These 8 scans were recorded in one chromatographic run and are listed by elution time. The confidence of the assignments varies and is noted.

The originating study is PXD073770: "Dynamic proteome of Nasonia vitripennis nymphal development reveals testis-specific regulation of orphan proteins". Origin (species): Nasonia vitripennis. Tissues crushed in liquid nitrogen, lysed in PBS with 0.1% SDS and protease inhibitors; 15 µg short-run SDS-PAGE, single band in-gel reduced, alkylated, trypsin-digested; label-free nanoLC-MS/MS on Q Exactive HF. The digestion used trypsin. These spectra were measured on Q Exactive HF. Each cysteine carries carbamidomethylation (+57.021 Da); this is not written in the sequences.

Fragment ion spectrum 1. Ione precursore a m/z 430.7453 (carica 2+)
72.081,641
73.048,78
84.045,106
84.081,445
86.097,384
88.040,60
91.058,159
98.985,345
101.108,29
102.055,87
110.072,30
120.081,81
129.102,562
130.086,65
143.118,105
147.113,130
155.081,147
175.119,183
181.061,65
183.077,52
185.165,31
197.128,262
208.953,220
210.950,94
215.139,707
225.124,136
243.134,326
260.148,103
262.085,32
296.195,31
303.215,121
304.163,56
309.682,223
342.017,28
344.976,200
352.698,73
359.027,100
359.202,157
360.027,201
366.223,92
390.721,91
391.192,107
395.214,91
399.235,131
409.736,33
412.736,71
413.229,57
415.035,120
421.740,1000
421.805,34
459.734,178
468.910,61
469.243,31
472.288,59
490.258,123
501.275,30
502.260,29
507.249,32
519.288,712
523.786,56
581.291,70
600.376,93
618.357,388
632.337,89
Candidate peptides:
  ELVSERK: 80%
  other: 20%
Peaks accounted for: 72.081 is V immonium, 84.045 is E-H2O immonium, 84.081 is K-NH3 immonium, 86.097 is L/I immonium, 101.108 is K immonium, 102.055 is a_1+, 129.102 is y_1-H2O+, 130.086 is y_1-NH3+, 147.113 is y_1+, 215.139 is a_2+, 225.124 is b_2-H2O+, 243.134 is b_2+, 260.148 is y_4++, 303.215 is y_2+, 309.682 is y_5++, 366.223 is y_6++, 421.740 is precursor-H2O++, 501.275 is y_4-H2O+, 502.260 is y_4-NH3+, 519.288 is y_4+, 618.357 is y_5+

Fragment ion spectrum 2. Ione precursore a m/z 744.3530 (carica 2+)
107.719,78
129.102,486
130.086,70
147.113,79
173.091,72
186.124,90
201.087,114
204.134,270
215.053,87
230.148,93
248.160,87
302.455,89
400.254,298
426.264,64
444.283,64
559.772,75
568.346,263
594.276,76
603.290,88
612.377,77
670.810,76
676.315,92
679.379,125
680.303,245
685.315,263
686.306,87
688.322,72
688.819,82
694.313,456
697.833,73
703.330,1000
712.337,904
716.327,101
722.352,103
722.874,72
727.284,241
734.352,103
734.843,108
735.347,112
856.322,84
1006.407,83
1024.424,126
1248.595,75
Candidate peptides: unassigned

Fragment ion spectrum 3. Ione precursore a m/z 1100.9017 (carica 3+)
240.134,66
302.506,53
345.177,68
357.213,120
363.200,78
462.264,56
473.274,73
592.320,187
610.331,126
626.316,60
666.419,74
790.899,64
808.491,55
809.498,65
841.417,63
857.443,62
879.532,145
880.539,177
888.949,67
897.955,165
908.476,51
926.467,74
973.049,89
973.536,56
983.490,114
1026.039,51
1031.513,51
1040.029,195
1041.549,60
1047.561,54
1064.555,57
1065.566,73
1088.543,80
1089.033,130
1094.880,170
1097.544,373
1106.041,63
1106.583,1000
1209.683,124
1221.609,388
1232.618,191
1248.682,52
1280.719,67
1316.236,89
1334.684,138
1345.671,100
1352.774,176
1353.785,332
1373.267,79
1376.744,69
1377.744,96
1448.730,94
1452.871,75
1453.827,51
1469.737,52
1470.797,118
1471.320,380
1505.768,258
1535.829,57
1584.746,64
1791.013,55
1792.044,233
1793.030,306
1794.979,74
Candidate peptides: no confident match

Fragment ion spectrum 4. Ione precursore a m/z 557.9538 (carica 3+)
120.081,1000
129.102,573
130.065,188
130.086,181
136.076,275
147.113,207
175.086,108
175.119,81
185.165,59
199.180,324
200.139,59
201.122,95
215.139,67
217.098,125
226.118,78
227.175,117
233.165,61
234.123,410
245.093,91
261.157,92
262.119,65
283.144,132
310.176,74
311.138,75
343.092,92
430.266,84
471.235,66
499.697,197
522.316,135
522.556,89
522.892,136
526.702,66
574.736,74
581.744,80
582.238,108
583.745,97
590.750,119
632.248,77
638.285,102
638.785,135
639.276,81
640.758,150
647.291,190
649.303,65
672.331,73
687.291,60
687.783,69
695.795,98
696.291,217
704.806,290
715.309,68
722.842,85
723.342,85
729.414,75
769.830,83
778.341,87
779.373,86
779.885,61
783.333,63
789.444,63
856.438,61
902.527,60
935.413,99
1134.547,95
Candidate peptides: no confident match

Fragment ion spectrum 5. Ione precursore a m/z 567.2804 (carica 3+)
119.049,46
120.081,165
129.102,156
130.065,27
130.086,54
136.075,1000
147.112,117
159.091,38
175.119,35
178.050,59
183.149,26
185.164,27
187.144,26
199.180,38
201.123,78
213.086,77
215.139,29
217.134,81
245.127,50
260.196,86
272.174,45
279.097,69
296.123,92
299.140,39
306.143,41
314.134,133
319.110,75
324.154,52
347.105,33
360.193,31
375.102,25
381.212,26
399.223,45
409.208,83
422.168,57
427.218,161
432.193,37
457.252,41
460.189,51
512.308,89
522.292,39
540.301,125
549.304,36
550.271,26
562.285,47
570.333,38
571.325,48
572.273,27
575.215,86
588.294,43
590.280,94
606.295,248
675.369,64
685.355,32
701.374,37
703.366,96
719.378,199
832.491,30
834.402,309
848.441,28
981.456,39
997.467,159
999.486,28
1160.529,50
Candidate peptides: unknown

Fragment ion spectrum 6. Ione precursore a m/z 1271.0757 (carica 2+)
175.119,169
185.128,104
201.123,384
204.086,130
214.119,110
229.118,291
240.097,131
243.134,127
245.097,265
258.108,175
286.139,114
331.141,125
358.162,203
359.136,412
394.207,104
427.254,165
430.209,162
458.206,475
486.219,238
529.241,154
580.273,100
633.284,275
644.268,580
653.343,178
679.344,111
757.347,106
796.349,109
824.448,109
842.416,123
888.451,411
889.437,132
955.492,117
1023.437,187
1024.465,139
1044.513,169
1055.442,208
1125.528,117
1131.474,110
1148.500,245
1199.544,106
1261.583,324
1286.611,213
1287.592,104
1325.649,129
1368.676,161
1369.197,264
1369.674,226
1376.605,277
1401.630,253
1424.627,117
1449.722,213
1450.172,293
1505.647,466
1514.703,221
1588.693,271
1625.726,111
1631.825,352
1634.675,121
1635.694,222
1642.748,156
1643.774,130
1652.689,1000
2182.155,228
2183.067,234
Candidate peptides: unidentified

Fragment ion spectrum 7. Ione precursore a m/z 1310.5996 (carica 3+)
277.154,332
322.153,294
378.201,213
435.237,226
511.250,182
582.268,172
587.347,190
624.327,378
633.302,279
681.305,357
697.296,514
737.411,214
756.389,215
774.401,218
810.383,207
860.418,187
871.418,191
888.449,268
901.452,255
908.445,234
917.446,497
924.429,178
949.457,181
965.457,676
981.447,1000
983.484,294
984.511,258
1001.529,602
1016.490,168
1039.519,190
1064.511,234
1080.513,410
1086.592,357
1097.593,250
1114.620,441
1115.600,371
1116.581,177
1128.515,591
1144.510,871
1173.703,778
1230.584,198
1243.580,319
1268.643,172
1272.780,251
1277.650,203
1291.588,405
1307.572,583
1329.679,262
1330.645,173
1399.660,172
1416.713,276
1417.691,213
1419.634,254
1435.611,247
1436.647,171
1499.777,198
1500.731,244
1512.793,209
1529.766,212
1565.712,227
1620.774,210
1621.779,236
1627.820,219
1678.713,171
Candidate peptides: unknown

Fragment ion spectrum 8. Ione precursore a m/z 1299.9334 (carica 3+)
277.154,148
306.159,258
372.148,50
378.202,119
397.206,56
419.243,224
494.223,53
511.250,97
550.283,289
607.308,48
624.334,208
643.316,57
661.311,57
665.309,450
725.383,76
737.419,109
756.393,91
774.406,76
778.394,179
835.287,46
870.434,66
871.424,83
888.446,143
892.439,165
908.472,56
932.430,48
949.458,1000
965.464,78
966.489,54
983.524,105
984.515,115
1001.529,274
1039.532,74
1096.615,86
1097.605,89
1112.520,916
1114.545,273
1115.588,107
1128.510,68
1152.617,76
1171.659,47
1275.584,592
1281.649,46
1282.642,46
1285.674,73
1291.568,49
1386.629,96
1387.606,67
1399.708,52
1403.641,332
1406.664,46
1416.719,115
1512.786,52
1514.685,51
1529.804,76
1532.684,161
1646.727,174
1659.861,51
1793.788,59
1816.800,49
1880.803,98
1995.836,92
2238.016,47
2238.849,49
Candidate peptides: no confident match
A peptide near this m/z would explain some peaks: IYTPEGLNILGNMIEGNADSMNEQYYGNIDM(+15.99)LMR/3 at m/z 1299.26, with 277.154 is b_2+, 306.159 is y_2+, 378.202 is b_3+, 419.243 is y_3+, 774.406 is b_7+, 888.446 is b_8+, 1001.529 is b_9+, 1285.674 is b_12+, 1416.719 is b_13+, 1529.804 is b_14+, 1880.803 is y_15+, 1995.836 is y_16+